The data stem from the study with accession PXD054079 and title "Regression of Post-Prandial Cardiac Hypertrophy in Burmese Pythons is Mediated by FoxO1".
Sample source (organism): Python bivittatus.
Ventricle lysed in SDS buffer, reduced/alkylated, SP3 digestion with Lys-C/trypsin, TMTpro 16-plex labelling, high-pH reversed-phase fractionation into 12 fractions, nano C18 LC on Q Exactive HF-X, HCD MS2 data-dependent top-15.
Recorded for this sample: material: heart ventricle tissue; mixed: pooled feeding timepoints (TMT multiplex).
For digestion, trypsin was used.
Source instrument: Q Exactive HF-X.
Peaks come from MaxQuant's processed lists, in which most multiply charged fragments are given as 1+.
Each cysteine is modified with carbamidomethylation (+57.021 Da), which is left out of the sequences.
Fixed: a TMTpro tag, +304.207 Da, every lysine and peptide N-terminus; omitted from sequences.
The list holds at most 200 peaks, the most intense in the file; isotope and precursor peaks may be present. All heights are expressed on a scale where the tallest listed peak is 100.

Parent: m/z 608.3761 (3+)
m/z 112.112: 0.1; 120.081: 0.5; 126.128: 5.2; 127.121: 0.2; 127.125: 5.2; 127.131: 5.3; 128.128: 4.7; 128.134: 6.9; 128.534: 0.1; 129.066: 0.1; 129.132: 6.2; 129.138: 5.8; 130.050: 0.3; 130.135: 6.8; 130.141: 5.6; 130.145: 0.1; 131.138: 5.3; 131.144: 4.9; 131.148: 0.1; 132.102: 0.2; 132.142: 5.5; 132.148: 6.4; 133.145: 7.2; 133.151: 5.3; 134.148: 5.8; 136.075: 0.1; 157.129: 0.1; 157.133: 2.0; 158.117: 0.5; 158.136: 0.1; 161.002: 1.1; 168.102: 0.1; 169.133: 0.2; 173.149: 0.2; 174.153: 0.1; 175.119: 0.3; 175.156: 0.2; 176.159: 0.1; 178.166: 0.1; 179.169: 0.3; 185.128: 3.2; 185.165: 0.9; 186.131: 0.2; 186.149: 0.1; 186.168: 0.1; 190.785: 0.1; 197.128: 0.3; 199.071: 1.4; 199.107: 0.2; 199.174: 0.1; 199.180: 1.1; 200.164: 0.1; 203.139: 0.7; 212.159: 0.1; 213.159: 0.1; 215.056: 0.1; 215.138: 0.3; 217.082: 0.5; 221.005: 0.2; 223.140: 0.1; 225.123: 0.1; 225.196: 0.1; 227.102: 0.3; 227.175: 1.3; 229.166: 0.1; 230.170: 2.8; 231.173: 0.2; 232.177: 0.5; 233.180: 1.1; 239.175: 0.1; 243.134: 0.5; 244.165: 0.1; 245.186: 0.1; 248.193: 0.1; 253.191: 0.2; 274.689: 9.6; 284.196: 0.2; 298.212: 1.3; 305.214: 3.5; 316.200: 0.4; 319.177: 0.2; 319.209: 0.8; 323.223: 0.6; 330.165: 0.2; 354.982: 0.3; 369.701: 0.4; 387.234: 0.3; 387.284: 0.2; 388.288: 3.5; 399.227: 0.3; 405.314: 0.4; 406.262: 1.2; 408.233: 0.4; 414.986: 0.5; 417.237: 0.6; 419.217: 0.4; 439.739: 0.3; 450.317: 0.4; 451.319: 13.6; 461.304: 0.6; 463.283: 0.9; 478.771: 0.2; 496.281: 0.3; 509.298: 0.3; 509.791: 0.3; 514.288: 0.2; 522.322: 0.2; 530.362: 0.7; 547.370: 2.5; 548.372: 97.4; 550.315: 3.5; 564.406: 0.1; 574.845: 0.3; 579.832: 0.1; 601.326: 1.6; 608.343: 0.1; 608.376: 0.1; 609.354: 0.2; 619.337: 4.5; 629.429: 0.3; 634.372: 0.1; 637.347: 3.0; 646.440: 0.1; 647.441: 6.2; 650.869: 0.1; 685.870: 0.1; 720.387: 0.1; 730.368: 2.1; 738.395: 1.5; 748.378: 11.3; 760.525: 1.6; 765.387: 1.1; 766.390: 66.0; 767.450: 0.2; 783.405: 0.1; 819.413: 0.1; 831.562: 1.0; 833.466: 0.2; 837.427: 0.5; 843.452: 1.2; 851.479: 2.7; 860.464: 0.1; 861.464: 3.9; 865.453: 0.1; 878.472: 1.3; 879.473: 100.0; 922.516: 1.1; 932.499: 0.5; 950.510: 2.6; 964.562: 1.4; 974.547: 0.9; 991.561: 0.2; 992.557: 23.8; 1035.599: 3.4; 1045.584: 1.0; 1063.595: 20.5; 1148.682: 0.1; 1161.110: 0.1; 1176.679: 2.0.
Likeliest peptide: TGSSELIALVPK
Match probability: 99%
Other contenders: none
Monoisotopic mass: 1822.1061 Da | Mass error: +0.2 ppm | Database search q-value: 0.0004 | Source protein: PDZ and LIM domain protein 5-like (LOC103062788, A0A9F2WB60) | Species: Python bivittatus | Measured neutral mass: 1822.106 Da
Annotated peaks:
tag reporter	126.128
tag reporter	127.121
tag reporter	127.125
tag reporter	127.131
tag reporter	128.128
tag reporter	128.134
tag reporter	129.132
tag reporter	129.138
tag reporter	130.135
tag reporter	130.141
tag reporter	130.145
tag reporter	131.138
tag reporter	131.144
tag reporter	131.148
tag reporter	132.142
tag reporter	132.148
tag reporter	133.145
tag reporter	133.151
tag reporter	134.148
int(IA-CO)	157.133
int(IA-CO) isotope	158.136
int(VP-CO)	169.133
int(IA)	185.128
int(LV-CO)	185.165
int(IA) isotope	186.131
int(LV-CO) isotope	186.168
int(VP)	197.128
int(SE-H2O)	199.071
int(LI-CO)	199.180
int(LV)	213.159
int(EL-CO)	215.138
int(SE)	217.082
int(EL-H2O)	225.123
int(LI)	227.175
int(EL)	243.134
y2++	274.689
int(ALV)	284.196
int(LIA)	298.212
cleaved tag	305.214
int(SEL)	330.165
b1+	406.262
y1+	451.319
b2+	463.283
a3+	522.322
y2-H2O+	530.362
y2+	548.372
b3+	550.315
prec+++	608.376
a4+	609.354
b4-H2O+	619.337
y3-H2O+	629.429
b4+	637.347
y3+	647.441
a5+	738.395
b5-H2O+	748.378
y4+	760.525
b5+	766.390
y5+	831.562
a6+	851.479
b6-H2O+	861.464
b6+	879.473
a7+	964.562
b7-H2O+	974.547
b7+	992.557
a8+	1035.599
b8-H2O+	1045.584
b8+	1063.595
a9+	1148.682
b9+	1176.679